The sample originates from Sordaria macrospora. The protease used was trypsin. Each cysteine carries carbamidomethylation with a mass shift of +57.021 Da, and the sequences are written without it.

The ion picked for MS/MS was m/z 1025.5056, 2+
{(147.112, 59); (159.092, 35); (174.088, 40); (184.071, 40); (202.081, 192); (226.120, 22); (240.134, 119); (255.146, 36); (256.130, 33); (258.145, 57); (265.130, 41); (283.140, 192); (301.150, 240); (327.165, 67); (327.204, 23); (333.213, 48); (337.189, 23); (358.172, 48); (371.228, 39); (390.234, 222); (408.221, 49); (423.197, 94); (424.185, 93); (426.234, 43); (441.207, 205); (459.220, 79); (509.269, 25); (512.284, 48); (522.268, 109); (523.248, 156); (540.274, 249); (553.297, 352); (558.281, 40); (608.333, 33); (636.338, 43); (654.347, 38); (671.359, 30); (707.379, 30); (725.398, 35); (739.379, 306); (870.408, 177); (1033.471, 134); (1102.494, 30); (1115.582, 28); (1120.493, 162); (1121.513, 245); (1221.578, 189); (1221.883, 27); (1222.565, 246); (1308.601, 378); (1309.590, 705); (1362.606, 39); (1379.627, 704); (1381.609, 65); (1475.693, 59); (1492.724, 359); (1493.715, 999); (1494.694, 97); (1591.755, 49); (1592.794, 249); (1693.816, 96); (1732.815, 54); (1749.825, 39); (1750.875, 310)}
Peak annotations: 147.11 y1 | 333.21 y3 | 390.23 y4 | 553.30 y5 | 739.38 y6 | 870.41 y7 | 1033.47 y8 | 1120.49 y9 | 1221.58 y10 | 1308.60 y11 | 1379.63 y12 | 1492.72 y13 | 1591.76 y14 | 1749.83 y16 | 202.08 b2 | 301.15 b3 | 358.17 b4 | 459.22 b5 | 558.28 b6 | 671.36 b7 | 1102.49 y9-H2O | 1362.61 y12-NH3 | 1475.69 y13-NH3 | 1732.82 y16-NH3 | 184.07 b2-H2O | 283.14 b3-H2O | 441.21 b5-H2O | 540.27 b6-H2O | 654.35 b7-NH3 | 174.09 a2 | 240.13 internal VGT-H2O | 258.15 internal VGT | 371.23 internal GTVL | 159.09 imm W
Rank 1: NSVGTVLASTSYMWYGSVK
Match confidence: 99%
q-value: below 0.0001
From protein: Crh-like protein (SMACR_02041, A0A8S8ZWP6)
Location: 123-141
Taxon: Sordaria macrospora